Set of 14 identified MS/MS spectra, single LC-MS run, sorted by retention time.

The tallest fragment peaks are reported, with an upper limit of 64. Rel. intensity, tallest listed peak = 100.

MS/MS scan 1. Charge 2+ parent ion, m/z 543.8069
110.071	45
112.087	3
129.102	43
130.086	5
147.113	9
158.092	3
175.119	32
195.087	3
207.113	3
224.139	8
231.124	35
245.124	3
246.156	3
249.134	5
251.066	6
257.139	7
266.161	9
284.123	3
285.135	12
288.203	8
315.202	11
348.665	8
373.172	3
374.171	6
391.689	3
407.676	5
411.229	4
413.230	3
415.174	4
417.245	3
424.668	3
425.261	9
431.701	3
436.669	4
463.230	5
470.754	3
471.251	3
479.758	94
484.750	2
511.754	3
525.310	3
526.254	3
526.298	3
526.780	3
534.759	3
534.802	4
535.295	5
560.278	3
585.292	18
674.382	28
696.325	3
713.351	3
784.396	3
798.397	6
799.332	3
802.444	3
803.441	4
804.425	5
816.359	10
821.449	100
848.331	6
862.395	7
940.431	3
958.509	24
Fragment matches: 110.071 imm(H) | 112.087 imm(R-NH3) | 158.092 y1-NH3 | 175.119 y1 | 249.134 b2-NH3 | 257.139 int. HF-CO | 266.161 b2 | 285.135 int. HF | 411.229 y6^2+ | 413.230 b3 | 417.245 y3 | 470.754 y7-H2O^2+ | 479.758 y7^2+ | 534.802 precursor-H2O^2+ | 535.295 precursor-NH3^2+ | 674.382 y5 | 803.441 y6-H2O | 804.425 y6-NH3 | 821.449 y6 | 958.509 y7
Suggested sequence: KHFEKLER, 99%
Calculated mass: 1085.5982 Da
Intensity explained: 58%

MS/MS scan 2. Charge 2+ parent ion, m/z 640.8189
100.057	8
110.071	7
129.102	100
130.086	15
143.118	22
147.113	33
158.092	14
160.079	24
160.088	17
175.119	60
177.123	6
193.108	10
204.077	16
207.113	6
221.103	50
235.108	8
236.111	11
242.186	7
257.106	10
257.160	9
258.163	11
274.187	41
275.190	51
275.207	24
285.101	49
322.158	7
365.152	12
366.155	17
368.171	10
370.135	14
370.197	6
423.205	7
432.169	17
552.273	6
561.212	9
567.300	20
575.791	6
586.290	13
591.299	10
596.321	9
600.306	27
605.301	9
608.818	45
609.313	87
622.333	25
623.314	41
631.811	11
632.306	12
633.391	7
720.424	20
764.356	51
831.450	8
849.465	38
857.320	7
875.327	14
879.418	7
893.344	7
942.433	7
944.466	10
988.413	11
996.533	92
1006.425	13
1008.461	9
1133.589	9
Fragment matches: 110.071 imm(H) | 129.102 y1-H2O | 130.086 y1-NH3 | 147.113 y1 | 221.103 b2-CH4SO | 257.106 a2 | 275.207 y2 | 285.101 b2 | 368.171 b3-CH4SO | 432.169 b3 | 561.212 b4 | 567.300 y10^2+ | 608.818 precursor-CH4SO^2+ | 631.811 precursor-H2O^2+ | 632.306 precursor-NH3^2+ | 633.391 y6 | 720.424 y7 | 831.450 y8-H2O | 849.465 y8 | 875.327 b8-H2O | 893.344 b8 | 942.433 b9-CH4SO | 988.413 b9-H2O | 996.533 y9 | 1006.425 b9 | 1133.589 y10
Suggested sequence: M[+15.9949]HFESGSTLKK, 99%
Calculated mass: 1279.6231 Da
Intensity explained: 48%

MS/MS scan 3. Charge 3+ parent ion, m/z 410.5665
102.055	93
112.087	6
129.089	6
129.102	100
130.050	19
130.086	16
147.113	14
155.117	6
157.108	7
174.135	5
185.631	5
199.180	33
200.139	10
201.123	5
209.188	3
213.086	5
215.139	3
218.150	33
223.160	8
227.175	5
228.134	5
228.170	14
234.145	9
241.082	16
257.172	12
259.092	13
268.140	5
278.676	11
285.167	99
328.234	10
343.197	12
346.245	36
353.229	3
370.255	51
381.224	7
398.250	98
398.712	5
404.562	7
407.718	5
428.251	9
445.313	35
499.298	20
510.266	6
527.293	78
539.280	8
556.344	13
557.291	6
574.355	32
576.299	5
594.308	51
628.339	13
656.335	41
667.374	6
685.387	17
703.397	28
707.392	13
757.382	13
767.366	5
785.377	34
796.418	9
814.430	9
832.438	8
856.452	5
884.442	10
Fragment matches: 102.055 imm(E) | 112.087 imm(R-NH3) | 129.102 y1-H2O | 130.086 y1-NH3 | 147.113 y1 | 200.139 y2-H2O | 201.123 y2-NH3 | 218.150 y2 | 223.160 y4^2+ | 228.170 int. VK | 241.082 int. EE-H2O | 257.172 a2 | 259.092 int. EE | 268.140 b2-NH3 | 278.676 y5-H2O^2+ | 285.167 b2 | 328.234 y3-H2O | 343.197 y6-H2O^2+ | 346.245 y3 | 370.255 a3 | 381.224 b3-NH3 | 398.250 b3 | 404.562 precursor-H2O^3+ | 407.718 y7-H2O^2+ | 428.251 int. EVKA | 445.313 y4 | 499.298 a4 | 510.266 b4-NH3 | 527.293 b4 | 556.344 y5-H2O | 574.355 y5 | 628.339 a5 | 656.335 b5 | 685.387 y6-H2O | 703.397 y6 | 757.382 a6 | 767.366 b6-H2O | 785.377 b6 | 814.430 y7-H2O | 832.438 y7 | 856.452 a7 | 884.442 b7
Suggested sequence: RQLEEEVKAK, 99%
Calculated mass: 1228.6776 Da
Intensity explained: 83%

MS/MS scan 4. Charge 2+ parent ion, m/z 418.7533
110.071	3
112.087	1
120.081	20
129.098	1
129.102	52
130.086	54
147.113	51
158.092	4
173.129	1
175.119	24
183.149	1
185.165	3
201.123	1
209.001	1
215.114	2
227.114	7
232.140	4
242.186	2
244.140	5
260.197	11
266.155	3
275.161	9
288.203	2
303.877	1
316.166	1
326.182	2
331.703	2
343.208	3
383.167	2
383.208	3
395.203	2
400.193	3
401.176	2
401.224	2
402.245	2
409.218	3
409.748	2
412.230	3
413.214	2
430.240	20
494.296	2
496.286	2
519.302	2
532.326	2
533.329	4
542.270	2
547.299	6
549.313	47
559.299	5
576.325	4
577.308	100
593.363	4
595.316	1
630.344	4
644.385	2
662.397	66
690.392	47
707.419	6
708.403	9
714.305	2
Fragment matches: 112.087 imm(R-NH3) | 120.081 imm(F) | 129.102 y1-H2O | 130.086 y1-NH3 | 147.113 y1 | 227.114 b2-NH3 | 242.186 y2-H2O | 244.140 b2 | 260.197 y2 | 326.182 b3-NH3 | 343.208 b3 | 402.245 a4 | 409.748 precursor-H2O^2+ | 412.230 b4-H2O | 413.214 b4-NH3 | 430.240 b4 | 494.296 y4 | 549.313 a5 | 559.299 b5-H2O | 577.308 b5 | 593.363 y5 | 662.397 a6 | 690.392 b6
Suggested sequence: SRVSFLK, 99%
Calculated mass: 835.4916 Da
Intensity explained: 80%

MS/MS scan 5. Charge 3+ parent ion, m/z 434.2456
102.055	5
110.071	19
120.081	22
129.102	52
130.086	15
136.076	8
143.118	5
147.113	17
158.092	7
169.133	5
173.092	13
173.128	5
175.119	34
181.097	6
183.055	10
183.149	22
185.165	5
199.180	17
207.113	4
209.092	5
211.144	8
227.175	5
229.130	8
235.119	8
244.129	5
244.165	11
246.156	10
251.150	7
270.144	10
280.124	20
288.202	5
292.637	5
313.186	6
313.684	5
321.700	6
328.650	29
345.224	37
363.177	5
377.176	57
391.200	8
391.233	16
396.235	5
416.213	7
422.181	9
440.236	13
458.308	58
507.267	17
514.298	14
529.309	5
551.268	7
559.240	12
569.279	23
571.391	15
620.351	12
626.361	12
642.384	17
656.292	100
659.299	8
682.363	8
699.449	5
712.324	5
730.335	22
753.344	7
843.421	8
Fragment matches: 102.055 imm(E) | 158.092 y1-NH3 | 175.119 y1 | 229.130 y2-NH3 | 244.129 b2 | 246.156 y2 | 292.637 b5-H2O^2+ | 345.224 y3 | 458.308 y4 | 529.309 y10^2+ | 571.391 y5 | 659.299 b6 | 699.449 y7 | 712.324 b7-H2O | 730.335 b7 | 843.421 b8
Suggested sequence: KDEQTGAIIVAR, 99%
Calculated mass: 1299.7147 Da
Intensity explained: 25%

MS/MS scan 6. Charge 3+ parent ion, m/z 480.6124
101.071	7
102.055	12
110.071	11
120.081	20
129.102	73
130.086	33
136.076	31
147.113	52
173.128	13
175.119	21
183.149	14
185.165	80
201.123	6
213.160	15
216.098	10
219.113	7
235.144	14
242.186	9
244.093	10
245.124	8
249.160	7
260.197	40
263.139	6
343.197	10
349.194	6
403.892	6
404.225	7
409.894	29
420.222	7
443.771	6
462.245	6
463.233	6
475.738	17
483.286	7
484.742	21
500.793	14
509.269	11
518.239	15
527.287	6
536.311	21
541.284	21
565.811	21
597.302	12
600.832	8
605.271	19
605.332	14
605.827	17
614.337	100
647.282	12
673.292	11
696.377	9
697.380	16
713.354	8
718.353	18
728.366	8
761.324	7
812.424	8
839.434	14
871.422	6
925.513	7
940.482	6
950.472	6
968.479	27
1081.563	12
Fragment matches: 102.055 imm(E) | 129.102 y1-H2O | 130.086 y1-NH3 | 147.113 y1 | 185.165 a2 | 213.160 b2 | 242.186 y2-H2O | 260.197 y2 | 409.894 y10^3+ | 462.245 b8^2+ | 509.269 y8^2+ | 565.811 y9^2+ | 597.302 int. PLDRD | 605.332 y10-H2O^2+ | 605.827 y10-NH3^2+ | 614.337 y10^2+
Suggested sequence: VIPLDRDNKELK, 99%
Calculated mass: 1438.8144 Da
Intensity explained: 49%

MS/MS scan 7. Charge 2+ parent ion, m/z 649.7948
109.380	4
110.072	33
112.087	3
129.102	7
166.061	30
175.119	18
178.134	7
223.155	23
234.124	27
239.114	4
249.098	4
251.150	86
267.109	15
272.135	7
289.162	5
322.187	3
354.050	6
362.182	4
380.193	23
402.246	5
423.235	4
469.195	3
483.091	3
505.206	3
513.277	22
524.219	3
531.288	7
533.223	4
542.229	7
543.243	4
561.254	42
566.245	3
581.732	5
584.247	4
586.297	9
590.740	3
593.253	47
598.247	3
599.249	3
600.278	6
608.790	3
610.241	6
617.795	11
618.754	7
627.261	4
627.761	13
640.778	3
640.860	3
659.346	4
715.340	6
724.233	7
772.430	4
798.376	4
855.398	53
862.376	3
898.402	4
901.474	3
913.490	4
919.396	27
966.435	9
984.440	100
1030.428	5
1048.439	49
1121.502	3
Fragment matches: 110.072 imm(H) | 112.087 imm(R-NH3) | 175.119 y1 | 223.155 a2 | 239.114 int. HE-CO | 249.098 int. HE-H2O | 251.150 b2 | 267.109 int. HE | 322.187 y2 | 362.182 b3-H2O | 380.193 b3 | 423.235 y3 | 561.254 y9-CH4SO^2+ | 584.247 b5 | 586.297 y4 | 593.253 y9^2+ | 617.795 precursor-CH4SO^2+ | 715.340 y5 | 798.376 y6-CH4SO | 855.398 y7-CH4SO | 862.376 y6 | 919.396 y7 | 984.440 y8-CH4SO | 1030.428 y8-H2O | 1048.439 y8 | 1121.502 y9-CH4SO
Suggested sequence: LHEGM[+15.9949]EYTFR, 99%
Calculated mass: 1297.5761 Da
Intensity explained: 70%

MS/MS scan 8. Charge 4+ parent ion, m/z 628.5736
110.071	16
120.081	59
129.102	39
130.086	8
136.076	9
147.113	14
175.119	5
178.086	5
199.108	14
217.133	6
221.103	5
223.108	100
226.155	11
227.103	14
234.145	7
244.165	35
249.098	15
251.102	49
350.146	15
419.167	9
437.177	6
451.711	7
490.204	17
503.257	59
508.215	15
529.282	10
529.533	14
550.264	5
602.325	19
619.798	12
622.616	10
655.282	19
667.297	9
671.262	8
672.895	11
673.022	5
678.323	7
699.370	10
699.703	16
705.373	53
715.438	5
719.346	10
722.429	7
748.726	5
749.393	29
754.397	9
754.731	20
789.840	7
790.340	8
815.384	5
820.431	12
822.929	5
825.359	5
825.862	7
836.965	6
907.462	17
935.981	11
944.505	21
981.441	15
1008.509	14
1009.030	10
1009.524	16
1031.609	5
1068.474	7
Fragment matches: 120.081 imm(F) | 129.102 y1-H2O | 130.086 y1-NH3 | 136.076 imm(Y) | 147.113 y1 | 199.108 int. PE-CO | 223.108 a2 | 226.155 y2-H2O | 227.103 int. PE | 244.165 y2 | 251.102 b2 | 529.282 y19^4+ | 529.533 y19^4+ isotope | 671.262 int. PESQND | 672.895 y12^2+ | 673.022 y18^3+ | 705.373 y19^3+ | 715.438 y6 | 722.429 y13^2+ | 754.397 y20^3+ | 754.731 y20^3+ isotope | 836.965 y15^2+ | 944.505 y17^2+ | 1009.030 y18^2+ | 1009.524 y18^2+ isotope | 1031.609 y9
Suggested sequence: SYFPESQNDVGKQSTKETLKPK, 99%
Calculated mass: 2510.2653 Da
Intensity explained: 55%

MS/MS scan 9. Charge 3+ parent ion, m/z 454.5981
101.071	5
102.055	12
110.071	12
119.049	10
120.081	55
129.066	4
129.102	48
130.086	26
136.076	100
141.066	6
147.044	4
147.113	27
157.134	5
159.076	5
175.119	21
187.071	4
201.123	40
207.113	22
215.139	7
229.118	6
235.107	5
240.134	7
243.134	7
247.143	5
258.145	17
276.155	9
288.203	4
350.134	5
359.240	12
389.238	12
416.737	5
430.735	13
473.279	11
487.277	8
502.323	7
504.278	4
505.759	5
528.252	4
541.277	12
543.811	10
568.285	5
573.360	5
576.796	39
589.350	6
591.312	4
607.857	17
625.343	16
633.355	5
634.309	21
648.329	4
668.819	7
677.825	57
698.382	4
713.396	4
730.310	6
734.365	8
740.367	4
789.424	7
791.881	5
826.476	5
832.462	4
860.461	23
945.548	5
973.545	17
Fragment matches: 102.055 imm(E) | 120.081 imm(F) | 129.102 y1-H2O | 130.086 y1-NH3 | 147.113 y1 | 258.145 y2-H2O | 276.155 y2 | 389.238 y3 | 430.735 b7^2+ | 487.277 b8^2+ | 502.323 y4 | 573.360 y5 | 607.857 y10^2+ | 789.424 b6 | 832.462 a7 | 860.461 b7 | 945.548 a8 | 973.545 b8
Suggested sequence: FKRVEEAILEK, 99%
Calculated mass: 1360.7715 Da
Intensity explained: 36%

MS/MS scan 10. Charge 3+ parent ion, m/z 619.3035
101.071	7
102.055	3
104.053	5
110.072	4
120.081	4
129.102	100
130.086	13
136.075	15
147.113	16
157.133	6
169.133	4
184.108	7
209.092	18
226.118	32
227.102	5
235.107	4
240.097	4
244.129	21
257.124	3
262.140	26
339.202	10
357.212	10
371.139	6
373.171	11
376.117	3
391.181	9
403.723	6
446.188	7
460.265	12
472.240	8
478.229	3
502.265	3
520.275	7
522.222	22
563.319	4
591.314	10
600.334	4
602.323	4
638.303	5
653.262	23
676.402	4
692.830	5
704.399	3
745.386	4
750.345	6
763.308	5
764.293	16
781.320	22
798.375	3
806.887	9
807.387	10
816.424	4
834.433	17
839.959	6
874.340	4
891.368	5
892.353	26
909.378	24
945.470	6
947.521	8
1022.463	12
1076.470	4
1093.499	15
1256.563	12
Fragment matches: 101.071 imm(Q) | 102.055 imm(E) | 104.053 imm(M) | 129.102 y1-H2O | 130.086 y1-NH3 | 136.075 imm(Y) | 147.113 y1 | 226.118 b2-H2O | 227.102 b2-NH3 | 235.107 int. YA | 244.129 b2 | 257.124 int. QQ | 262.140 y2 | 339.202 b3-H2O | 357.212 b3 | 373.171 y3-H2O | 376.117 int. MED | 391.181 y3 | 446.188 y7-H2O^2+ | 472.240 b4 | 478.229 int. DKYA | 520.275 int. LDKY | 522.222 y4 | 600.334 b5 | 602.323 b10^2+ | 653.262 y5 | 692.830 y11^2+ | 745.386 b6-H2O | 750.345 y12^2+ | 763.308 y6-H2O | 764.293 y6-NH3 | 781.320 y6 | 798.375 y13-NH3^2+ | 806.887 y13^2+ | 807.387 y13^2+ isotope | 816.424 b7-H2O | 834.433 b7 | 891.368 y7-H2O | 892.353 y7-NH3 | 909.378 y7 | 947.521 b8 | 1022.463 y8 | 1076.470 y9-NH3 | 1093.499 y9 | 1256.563 y10
Suggested sequence: DKLDKYAIQQMMEDK, 99%
Calculated mass: 1854.8856 Da
Intensity explained: 83%

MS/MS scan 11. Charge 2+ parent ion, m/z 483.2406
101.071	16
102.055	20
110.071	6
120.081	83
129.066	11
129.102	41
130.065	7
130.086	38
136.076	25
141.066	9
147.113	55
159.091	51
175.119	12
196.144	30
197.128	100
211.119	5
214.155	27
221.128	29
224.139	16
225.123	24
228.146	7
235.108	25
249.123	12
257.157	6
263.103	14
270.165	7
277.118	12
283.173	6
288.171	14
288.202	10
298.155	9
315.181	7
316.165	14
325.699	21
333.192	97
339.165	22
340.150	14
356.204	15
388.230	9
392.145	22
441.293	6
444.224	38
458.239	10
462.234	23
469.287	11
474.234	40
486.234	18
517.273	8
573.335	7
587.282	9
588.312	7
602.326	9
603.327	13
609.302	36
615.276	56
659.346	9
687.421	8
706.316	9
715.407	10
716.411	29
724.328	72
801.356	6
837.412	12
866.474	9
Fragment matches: 101.071 a1 | 102.055 imm(E) | 120.081 imm(F) | 129.102 y1-H2O | 130.086 y1-NH3 | 147.113 y1 | 159.091 imm(W) | 214.155 a2 | 224.139 b2-H2O | 225.123 b2-NH3 | 235.108 int. DF-CO | 249.123 int. FE-CO | 263.103 int. DF | 277.118 int. FE | 315.181 y2-H2O | 316.165 y2-NH3 | 333.192 y2 | 339.165 b3-H2O | 340.150 b3-NH3 | 392.145 int. DFE | 444.224 y3-H2O | 462.234 y3 | 474.234 precursor-H2O^2+ | 486.234 b4-H2O | 609.302 y4 | 615.276 b5-H2O | 706.316 y5-H2O | 724.328 y5 | 801.356 b6-H2O | 837.412 y6
Suggested sequence: QLDFEWK, 99%
Calculated mass: 964.4654 Da
Intensity explained: 66%

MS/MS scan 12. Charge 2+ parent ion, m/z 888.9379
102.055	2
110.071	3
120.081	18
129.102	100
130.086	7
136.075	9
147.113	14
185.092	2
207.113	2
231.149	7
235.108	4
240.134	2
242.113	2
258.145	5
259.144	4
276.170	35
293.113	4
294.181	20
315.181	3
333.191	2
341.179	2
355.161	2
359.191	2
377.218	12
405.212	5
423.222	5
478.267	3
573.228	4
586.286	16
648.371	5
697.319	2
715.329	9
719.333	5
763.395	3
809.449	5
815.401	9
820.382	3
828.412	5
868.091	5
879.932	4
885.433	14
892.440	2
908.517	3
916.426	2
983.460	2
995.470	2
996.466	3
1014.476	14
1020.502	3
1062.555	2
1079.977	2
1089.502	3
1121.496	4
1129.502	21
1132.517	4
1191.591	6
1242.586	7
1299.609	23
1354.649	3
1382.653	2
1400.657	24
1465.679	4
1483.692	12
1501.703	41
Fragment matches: 102.055 imm(E) | 120.081 imm(F) | 129.102 y1-H2O | 130.086 y1-NH3 | 136.075 imm(Y) | 147.113 y1 | 259.144 b2-NH3 | 276.170 b2 | 293.113 int. EY | 294.181 y2 | 377.218 b3 | 405.212 y3-H2O | 423.222 y3 | 478.267 b4 | 586.286 y4 | 648.371 b6 | 697.319 y5-H2O | 715.329 y5 | 763.395 b7 | 815.401 y14^2+ | 828.412 y6 | 879.932 precursor-H2O^2+ | 885.433 y7 | 892.440 b8 | 996.466 y8-H2O | 1014.476 y8 | 1129.502 y9 | 1191.591 b11 | 1242.586 y10 | 1299.609 y11 | 1354.649 b12 | 1382.653 y12-H2O | 1400.657 y12 | 1465.679 b13-H2O | 1483.692 b13 | 1501.703 y13
Suggested sequence: FKTTGLDEGLEYEFK, 99%
Calculated mass: 1775.8618 Da
Intensity explained: 84%

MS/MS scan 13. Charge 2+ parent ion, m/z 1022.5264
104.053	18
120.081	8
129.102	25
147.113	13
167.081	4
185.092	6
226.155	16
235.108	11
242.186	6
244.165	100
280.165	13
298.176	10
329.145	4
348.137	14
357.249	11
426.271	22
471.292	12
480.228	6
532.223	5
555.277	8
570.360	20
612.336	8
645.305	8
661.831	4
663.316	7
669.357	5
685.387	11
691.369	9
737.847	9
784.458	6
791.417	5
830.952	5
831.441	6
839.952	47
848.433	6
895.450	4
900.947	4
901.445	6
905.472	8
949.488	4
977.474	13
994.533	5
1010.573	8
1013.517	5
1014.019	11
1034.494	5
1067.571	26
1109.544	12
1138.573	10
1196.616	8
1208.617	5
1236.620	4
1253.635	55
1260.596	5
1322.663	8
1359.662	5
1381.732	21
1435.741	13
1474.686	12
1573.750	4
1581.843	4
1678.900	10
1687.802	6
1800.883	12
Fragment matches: 104.053 imm(M) | 120.081 imm(F) | 129.102 y1-H2O | 147.113 y1 | 167.081 int. PS-H2O | 185.092 int. PS | 226.155 y2-H2O | 235.108 b2 | 242.186 int. LK | 244.165 y2 | 280.165 int. PSL-H2O | 298.176 int. PSL | 329.145 int. DVN | 348.137 b3-H2O | 357.249 y3 | 426.271 int. PSLK | 471.292 y4 | 532.223 b5-H2O | 570.360 y5 | 612.336 int. PSLKGE | 645.305 b6-H2O | 663.316 b6 | 685.387 y6 | 691.369 y13^2+ | 737.847 b14^2+ | 784.458 y7 | 791.417 b7 | 830.952 y16-H2O^2+ | 831.441 y16-NH3^2+ | 839.952 y16^2+ | 848.433 b8 | 900.947 b17^2+ | 901.445 b17^2+ isotope | 905.472 y17^2+ | 977.474 b9 | 1013.517 precursor-H2O^2+ | 1014.019 precursor-NH3^2+ | 1034.494 b10 | 1067.571 y10 | 1196.616 y11 | 1236.620 y12-NH3 | 1253.635 y12 | 1260.596 b12 | 1359.662 b13 | 1381.732 y13 | 1474.686 b14 | 1573.750 b15 | 1581.843 y15 | 1678.900 y16 | 1687.802 b16 | 1800.883 b17
Suggested sequence: FSMPSLKGEGPEVDVNLPK, 99%
Calculated mass: 2043.0347 Da
Intensity explained: 88%

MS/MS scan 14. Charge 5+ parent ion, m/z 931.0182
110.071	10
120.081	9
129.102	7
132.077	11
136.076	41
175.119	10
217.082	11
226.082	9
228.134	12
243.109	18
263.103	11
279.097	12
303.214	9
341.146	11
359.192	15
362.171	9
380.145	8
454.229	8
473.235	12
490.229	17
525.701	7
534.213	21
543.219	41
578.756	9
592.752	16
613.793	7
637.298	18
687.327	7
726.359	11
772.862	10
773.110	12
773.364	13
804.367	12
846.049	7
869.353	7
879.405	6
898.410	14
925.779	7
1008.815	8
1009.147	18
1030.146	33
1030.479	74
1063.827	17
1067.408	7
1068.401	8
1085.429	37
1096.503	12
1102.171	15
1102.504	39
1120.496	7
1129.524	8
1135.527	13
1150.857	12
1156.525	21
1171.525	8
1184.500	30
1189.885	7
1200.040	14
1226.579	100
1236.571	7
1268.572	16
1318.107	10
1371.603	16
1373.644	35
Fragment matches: 110.071 imm(H) | 120.081 imm(F) | 136.076 imm(Y) | 175.119 y1 | 217.082 int. ES | 226.082 b2-NH3 | 228.134 int. NI | 243.109 b2 | 263.103 int. FD | 279.097 int. YD | 303.214 y2 | 341.146 int. PEN | 380.145 int. YDT | 454.229 int. PENI | 534.213 b9-H2O^2+ | 543.219 b9^2+ | 592.752 b10^2+ | 726.359 y5 | 804.367 y13^2+ | 846.049 y22^3+ | 869.353 b7 | 898.410 y7 | 1030.146 y27^3+ | 1030.479 y27^3+ isotope | 1063.827 y28^3+ | 1068.401 b9-NH3 | 1085.429 b9 | 1102.171 y29^3+ | 1102.504 y29^3+ isotope | 1120.496 b10-CH4SO | 1156.525 y30^3+ | 1171.525 y9 | 1184.500 b10 | 1200.040 y21^2+ | 1236.571 y10-CH4SO | 1268.572 y22^2+ | 1318.107 y23^2+ | 1371.603 y11
Suggested sequence: NQNVHM[+15.9949]ESEVYDTPENIVHGSGSQLFDHVAEC[+57.0215]LGDFM[+15.9949]EKR, 90%
Calculated mass: 4650.0486 Da
Intensity explained: 63%

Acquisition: Source organism: Homo sapiens. Deep label-free proteomics of cardiac biopsies taken during mitral valve surgery from patients with mitral valve regurgitation and dilated left atrium but no atrial fibrillation, comparing right atrium, left atrium and left ventricle. These runs cover only right atrial biopsies from three individuals, each pre-fractionated into 12 high-pH fractions. Experimental condition: material: right atrium biopsy; clinical group: mitral valve regurgitation; fraction: 9. The digesting enzyme was trypsin. Instrument: Q Exactive, HCD.